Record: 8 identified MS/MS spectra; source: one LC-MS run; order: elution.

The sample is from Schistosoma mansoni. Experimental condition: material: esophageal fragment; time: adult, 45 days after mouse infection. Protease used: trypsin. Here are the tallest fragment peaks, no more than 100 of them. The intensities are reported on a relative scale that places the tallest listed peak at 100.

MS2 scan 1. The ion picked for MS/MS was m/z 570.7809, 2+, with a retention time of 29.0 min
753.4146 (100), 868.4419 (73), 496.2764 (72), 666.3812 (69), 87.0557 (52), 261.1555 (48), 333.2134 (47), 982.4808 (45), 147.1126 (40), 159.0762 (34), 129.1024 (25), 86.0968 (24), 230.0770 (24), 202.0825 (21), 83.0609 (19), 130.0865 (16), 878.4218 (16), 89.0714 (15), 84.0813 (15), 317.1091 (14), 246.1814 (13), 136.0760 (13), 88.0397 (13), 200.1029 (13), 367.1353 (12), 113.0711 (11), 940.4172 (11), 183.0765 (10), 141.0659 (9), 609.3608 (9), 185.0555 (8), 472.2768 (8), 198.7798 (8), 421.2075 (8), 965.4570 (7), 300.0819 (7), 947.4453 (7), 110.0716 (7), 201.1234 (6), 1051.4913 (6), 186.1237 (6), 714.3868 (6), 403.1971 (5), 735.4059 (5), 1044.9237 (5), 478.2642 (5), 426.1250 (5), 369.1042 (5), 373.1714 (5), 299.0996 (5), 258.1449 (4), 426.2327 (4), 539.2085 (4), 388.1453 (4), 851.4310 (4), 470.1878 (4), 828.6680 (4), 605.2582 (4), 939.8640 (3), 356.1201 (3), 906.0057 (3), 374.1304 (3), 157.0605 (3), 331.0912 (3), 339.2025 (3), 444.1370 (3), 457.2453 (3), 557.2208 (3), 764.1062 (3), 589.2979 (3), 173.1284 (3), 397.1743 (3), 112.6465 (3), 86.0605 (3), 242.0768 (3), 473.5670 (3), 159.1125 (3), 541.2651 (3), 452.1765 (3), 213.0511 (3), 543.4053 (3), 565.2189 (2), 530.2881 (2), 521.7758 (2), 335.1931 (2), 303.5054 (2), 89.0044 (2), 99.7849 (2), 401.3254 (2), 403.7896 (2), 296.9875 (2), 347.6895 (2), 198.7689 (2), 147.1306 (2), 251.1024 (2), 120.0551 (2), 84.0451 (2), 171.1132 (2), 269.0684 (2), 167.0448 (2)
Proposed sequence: ASNDSGIYSVK, probability 0.99
Elemental formula: C48H77N13O19 | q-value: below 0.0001
Annotation:
753.41 y7
868.44 y8
496.28 y4
666.38 y6
87.06 imm(N)
333.21 y3
982.48 y9
147.11 y1
159.08 b2
129.10 y1-H2O
86.10 imm(L/I)
230.08 int. ND
202.08 int. SN
130.09 y1-NH3
84.08 imm(K-NH3)
317.11 int. SND
246.18 y2
136.08 imm(Y)
88.04 imm(D)
141.07 b2-H2O
609.36 y5
421.21 int. SGIY
965.46 y9-NH3
735.41 y7-H2O
478.26 y4-H2O
373.17 int. DSGI
299.10 int. SND-H2O
258.14 int. SGI
388.15 b4
374.13 int. NDSG
251.10 int. YS
171.11 int. GI

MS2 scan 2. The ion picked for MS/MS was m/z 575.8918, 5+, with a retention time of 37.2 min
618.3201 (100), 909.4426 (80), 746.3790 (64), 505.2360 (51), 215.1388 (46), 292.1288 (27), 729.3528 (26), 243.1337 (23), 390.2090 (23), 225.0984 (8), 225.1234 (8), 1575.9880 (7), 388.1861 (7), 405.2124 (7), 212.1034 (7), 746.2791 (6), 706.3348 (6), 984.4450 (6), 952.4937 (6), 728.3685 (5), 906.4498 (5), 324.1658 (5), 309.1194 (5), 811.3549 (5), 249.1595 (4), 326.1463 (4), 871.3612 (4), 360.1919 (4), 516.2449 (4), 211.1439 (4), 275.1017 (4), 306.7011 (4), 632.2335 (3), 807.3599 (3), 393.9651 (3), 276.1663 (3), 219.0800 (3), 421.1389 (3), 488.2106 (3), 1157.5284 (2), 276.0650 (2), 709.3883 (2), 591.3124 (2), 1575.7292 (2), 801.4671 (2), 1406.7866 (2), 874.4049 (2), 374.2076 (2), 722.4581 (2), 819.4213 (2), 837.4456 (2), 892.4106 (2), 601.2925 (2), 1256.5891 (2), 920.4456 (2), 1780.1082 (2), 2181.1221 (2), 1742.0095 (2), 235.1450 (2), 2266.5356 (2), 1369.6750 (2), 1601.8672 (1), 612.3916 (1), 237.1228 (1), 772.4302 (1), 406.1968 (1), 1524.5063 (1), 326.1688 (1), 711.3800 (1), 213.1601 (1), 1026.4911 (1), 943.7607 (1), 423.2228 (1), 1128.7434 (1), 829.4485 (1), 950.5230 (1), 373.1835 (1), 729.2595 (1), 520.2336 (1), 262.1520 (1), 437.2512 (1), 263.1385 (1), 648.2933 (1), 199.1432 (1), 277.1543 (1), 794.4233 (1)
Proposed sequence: MSSDPNNPIYVNHSIKPNRPPNIDR, probability 0.90
Elemental formula: C123H195N39O39S | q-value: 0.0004
Annotation:
746.28 b7
632.23 b6
219.08 b2
421.14 b4
1406.79 y12
772.43 y13++
711.38 y6
829.45 y14++

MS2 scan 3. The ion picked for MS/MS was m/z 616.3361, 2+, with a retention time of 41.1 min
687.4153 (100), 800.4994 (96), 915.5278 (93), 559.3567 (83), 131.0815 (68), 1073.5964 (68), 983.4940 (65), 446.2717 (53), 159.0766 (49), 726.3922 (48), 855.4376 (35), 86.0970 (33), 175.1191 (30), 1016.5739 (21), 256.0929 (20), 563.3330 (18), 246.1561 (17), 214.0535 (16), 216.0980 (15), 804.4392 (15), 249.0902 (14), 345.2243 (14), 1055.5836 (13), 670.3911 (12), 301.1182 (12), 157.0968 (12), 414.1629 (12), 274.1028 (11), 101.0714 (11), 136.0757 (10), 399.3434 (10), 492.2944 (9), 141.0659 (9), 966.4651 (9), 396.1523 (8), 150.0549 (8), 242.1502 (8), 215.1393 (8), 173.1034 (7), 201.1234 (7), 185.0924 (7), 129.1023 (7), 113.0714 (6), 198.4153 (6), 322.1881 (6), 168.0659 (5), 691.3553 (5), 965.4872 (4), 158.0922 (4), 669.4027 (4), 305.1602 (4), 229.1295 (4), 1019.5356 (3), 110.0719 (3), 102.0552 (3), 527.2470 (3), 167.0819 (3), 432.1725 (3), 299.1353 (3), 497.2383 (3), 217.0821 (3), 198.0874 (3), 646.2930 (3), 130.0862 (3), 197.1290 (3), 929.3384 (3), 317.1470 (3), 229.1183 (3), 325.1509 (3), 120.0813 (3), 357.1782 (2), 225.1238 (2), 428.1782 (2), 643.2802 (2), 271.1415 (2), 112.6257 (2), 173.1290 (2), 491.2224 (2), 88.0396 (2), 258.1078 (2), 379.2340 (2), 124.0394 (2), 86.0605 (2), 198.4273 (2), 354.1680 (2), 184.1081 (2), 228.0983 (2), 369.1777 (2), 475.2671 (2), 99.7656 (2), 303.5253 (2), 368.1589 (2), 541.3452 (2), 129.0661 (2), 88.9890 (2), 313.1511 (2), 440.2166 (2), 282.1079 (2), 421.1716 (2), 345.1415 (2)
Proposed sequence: SAGTDLQLTVAR, probability 0.99
Elemental formula: C51H90N16O19 | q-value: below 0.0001 | From protein: PDZ domain-containing protein (A0A3Q0KF90) | Species: Schistosoma mansoni
Annotation:
687.42 y6
800.50 y7
915.53 y8
559.36 y5
131.08 a2
1073.60 y10
446.27 y4
159.08 b2
86.10 imm(L/I)
175.12 y1
1016.57 y9
256.09 int. GTD-H2O
246.16 y2
216.10 b3
345.22 y3
1055.58 y10-H2O
670.39 y6-NH3
414.16 b5-H2O
274.10 int. GTD
101.07 imm(Q)
141.07 b2-H2O
242.15 int. LQ
215.14 int. LT
201.12 int. TV
158.09 y1-NH3
669.40 y6-H2O
229.13 y2-NH3
527.25 b6-H2O
432.17 b5
299.14 b4-H2O
217.08 int. TD
198.09 b3-H2O
197.13 int. LT-H2O
317.15 b4
229.12 int. DL
357.18 int. DLQ
173.13 int. TV-CO
88.04 imm(D)
541.35 y5-H2O
129.07 int. AG
345.14 int. AGTD

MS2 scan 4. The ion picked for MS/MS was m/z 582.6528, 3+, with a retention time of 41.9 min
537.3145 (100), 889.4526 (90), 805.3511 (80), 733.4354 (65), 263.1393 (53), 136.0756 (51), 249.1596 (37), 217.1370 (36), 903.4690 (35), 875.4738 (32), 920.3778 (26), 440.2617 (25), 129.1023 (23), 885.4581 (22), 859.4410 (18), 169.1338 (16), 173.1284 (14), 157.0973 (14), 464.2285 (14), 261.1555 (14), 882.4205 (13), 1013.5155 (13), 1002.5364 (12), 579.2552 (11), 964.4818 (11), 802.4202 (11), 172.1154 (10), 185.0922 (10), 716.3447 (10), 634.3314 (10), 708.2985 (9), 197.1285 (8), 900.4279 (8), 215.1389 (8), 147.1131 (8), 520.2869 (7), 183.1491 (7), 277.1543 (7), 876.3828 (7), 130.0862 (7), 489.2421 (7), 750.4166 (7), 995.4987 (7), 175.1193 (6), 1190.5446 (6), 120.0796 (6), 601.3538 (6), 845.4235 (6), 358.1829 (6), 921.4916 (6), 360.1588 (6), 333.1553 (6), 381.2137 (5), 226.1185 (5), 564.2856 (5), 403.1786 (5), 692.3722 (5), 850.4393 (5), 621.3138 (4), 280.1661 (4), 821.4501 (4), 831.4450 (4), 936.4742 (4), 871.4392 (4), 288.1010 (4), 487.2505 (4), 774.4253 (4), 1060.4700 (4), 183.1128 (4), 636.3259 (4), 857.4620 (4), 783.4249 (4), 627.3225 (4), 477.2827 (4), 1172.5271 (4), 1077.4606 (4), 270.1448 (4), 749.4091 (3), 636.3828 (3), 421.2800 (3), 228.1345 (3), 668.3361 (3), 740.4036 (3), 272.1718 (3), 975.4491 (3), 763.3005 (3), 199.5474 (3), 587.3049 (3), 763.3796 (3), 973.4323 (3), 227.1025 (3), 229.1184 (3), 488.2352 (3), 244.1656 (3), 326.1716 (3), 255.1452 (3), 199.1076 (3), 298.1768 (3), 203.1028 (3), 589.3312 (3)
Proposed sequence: TEKEVEPSLPVPPAPR, probability 0.99
Elemental formula: C78H128N20O25 | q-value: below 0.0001 | From protein: LLGL domain-containing protein (A0A5K4FD99) | Species: Schistosoma mansoni
Annotation:
537.31 y5
733.44 y7
440.26 y4
882.42 b8-H2O
1013.52 b9
716.34 b6
900.43 b8
520.29 y5-NH3
995.50 b9-H2O
175.12 y1
280.17 int. PSL-H2O
636.38 y6
272.17 y2
587.30 b5
488.24 b4
326.17 int. VEP
255.15 y2-NH3
298.18 int. PSL
203.10 a2
Likely interfering peptide: YLSNRPATPF (2+), giving y2 263.14, b2 277.15, b5 634.33, b7 802.42, y8 889.45, b8 903.47, y9 1002.54

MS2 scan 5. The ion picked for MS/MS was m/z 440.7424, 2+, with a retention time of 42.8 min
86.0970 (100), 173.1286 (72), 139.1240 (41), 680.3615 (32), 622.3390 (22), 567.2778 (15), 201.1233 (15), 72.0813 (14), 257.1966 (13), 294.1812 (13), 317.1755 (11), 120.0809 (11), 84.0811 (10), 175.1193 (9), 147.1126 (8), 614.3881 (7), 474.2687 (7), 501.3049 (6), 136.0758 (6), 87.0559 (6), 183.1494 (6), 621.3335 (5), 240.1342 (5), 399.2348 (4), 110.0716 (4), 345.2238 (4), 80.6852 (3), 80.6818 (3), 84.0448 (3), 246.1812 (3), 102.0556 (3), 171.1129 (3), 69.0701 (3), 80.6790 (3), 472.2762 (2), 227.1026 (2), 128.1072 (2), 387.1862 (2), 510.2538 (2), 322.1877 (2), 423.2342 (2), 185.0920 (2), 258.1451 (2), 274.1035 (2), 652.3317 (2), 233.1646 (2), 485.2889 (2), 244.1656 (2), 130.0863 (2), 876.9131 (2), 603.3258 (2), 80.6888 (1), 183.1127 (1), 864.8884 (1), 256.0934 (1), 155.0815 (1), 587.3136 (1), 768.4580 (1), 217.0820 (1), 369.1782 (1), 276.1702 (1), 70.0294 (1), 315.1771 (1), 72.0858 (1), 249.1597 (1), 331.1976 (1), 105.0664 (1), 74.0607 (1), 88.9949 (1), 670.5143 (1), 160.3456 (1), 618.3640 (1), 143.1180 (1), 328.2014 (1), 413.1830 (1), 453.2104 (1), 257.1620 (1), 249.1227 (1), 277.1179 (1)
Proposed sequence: SILGSEFK, probability 0.99
Elemental formula: C40H65N9O13 | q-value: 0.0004 | From protein: GPI transamidase component PIG-T (A0A5K4F8T3) | Species: Schistosoma mansoni
Annotation:
86.10 imm(L/I)
173.13 a2
680.36 y6
567.28 y5
201.12 b2
294.18 y2
120.08 imm(F)
84.08 imm(K-NH3)
147.11 y1
84.04 imm(E-H2O)
102.06 imm(E)
171.11 int. LG
387.19 int. LGSE
510.25 y4
274.10 int. GSE
130.09 y1-NH3
183.11 b2-H2O
256.09 int. GSE-H2O
217.08 int. SE
276.17 y2-H2O
143.12 int. LG-CO
249.12 int. EF-CO
277.12 int. EF
Likely interfering peptide: GSIFEAVR (2+), giving y1 175.12, b3 258.15, y3 345.22, y4 474.27, y5 621.33

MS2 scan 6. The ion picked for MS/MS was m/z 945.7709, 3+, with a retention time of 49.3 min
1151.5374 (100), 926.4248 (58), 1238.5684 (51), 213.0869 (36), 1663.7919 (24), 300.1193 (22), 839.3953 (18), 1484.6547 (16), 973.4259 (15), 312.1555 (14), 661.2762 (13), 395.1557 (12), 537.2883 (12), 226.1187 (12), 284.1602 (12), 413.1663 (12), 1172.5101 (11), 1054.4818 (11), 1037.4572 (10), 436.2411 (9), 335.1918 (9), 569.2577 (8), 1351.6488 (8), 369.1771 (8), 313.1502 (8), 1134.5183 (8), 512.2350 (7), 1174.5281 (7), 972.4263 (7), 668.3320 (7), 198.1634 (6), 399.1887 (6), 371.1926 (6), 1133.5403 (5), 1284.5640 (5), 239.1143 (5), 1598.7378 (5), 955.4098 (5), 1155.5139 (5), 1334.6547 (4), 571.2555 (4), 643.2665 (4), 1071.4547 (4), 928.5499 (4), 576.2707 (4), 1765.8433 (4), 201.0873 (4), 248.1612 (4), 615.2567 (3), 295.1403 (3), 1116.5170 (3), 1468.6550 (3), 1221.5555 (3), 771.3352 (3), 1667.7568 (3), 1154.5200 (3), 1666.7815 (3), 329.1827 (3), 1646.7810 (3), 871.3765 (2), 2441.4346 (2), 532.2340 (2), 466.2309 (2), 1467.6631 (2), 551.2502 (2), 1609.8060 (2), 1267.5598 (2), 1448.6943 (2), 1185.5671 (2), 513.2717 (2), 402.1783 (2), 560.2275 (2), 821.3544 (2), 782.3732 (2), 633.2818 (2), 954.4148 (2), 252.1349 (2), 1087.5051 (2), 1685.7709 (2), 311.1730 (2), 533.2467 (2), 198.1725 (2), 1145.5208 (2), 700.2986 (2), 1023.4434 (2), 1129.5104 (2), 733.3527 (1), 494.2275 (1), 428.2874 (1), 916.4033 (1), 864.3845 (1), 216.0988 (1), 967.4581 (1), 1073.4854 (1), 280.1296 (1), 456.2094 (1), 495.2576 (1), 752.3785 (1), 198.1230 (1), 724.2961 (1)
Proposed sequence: (+42.01)-ASPDVGMAYHTPSQISPQSGNMTTSTK, probability 0.99
Elemental formula: C118H187N33O44S2 | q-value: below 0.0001
Annotation:
1151.54 y11
926.42 y9
1238.57 y12
213.09 int. PD
1663.79 y16
300.12 int. SPD
839.40 y8
1484.65 b14
312.16 int. PDV
395.16 b4-H2O
537.29 y5
226.12 int. PQ
413.17 b4
1172.51 b11
1054.48 y10
1037.46 y10-NH3
436.24 y4
335.19 y3
569.26 b6
1351.65 y13
369.18 int. PDVG
313.15 int. PSQ
1134.52 y11-NH3
512.24 b5
668.33 y6
399.19 int. SPDV
1133.54 y11-H2O
239.11 int. HT
571.26 int. PDVGMA
1071.45 b10
576.27 y11++
201.09 b2
248.16 y2
615.26 int. PQSGNM
295.14 int. PSQ-H2O
1221.56 y12-NH3
771.34 b8
1667.76 b16-NH3
329.18 int. SQI
1646.78 y16-NH3
551.25 b6-H2O
402.18 int. YHT
782.37 y7
311.17 int. SQI-H2O
700.30 b7
494.23 b5-H2O
216.10 int. SQ
280.13 b3-H2O
198.12 int. PQ-CO

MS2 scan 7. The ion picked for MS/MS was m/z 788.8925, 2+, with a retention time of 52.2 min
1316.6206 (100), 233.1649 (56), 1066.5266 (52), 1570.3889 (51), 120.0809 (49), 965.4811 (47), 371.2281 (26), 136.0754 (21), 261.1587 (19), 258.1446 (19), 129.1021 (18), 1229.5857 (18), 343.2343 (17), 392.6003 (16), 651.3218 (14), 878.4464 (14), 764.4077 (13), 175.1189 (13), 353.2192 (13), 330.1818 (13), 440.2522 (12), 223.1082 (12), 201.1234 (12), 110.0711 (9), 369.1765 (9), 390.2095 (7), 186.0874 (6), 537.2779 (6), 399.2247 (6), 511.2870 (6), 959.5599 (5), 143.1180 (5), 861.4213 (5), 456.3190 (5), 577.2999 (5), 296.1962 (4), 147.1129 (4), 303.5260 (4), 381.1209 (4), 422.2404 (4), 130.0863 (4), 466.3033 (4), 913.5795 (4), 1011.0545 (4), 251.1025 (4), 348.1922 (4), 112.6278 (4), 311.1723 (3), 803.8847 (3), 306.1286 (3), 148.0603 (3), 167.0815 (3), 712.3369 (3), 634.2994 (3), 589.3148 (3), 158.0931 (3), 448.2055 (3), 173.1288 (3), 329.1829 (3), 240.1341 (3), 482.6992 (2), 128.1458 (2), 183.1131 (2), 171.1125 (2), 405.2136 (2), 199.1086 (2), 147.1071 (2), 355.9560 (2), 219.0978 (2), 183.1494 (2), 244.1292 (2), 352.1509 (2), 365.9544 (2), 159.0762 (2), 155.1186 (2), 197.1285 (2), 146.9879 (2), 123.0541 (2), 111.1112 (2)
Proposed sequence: FISYTSNLNFSQR, probability 0.99
Elemental formula: C71H105N19O22 | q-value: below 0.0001 | From protein: TPR_REGION domain-containing protein (A0A3Q0KUD7) | Species: Schistosoma mansoni
Annotation:
1316.62 y11
233.16 a2
1066.53 y9
120.08 imm(F)
965.48 y8
136.08 imm(Y)
261.16 b2
1229.59 y10
651.32 y5
878.45 y7
764.41 y6
175.12 y1
330.18 b3-H2O
223.11 int. SY-CO
201.12 int. IS
390.21 y3
537.28 y4
861.42 y7-NH3
251.10 int. SY
348.19 b3
634.30 y5-NH3
158.09 y1-NH3
173.13 int. IS-CO
183.11 int. IS-H2O
352.15 int. SYT

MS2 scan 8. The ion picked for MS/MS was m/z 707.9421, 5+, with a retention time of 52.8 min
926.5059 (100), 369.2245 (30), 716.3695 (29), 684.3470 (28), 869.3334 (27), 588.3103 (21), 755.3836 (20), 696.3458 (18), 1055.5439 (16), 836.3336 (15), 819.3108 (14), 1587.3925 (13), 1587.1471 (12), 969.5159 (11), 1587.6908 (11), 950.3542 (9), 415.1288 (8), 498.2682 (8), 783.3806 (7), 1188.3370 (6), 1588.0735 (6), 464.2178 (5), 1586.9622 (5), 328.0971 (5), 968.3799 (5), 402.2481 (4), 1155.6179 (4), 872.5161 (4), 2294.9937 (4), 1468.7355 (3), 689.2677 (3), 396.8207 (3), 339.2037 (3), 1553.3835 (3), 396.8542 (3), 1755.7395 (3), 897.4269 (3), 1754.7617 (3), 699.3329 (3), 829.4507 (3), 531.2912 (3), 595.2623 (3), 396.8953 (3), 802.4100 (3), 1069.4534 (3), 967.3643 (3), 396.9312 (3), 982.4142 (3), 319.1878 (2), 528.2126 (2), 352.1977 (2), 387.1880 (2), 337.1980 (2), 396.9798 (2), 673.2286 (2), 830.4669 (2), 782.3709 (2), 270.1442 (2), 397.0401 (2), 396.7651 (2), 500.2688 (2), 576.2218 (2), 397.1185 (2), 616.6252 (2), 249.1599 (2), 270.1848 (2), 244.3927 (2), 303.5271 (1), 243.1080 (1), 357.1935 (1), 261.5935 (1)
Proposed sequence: AKHPFDPPSGMQKPTVEDTSDDSVTLAWEPPR, probability 0.90
Elemental formula: C155H235N41O52S | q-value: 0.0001
Annotation:
369.22 y3
684.35 y5
755.38 y6
696.35 b6
969.52 y8
498.27 y4
1155.62 y10
319.19 b3-H2O
352.20 y3-NH3
337.20 b3
Likely interfering peptide: NQNTC(+57.02)AFMVEPIQGEAGVR (3+), giving b2 243.11, y4 402.25, y5 531.29, y6 588.31, b6 689.27, y7 716.37, y8 829.45, b7 836.33, y9 926.51, y10 1055.54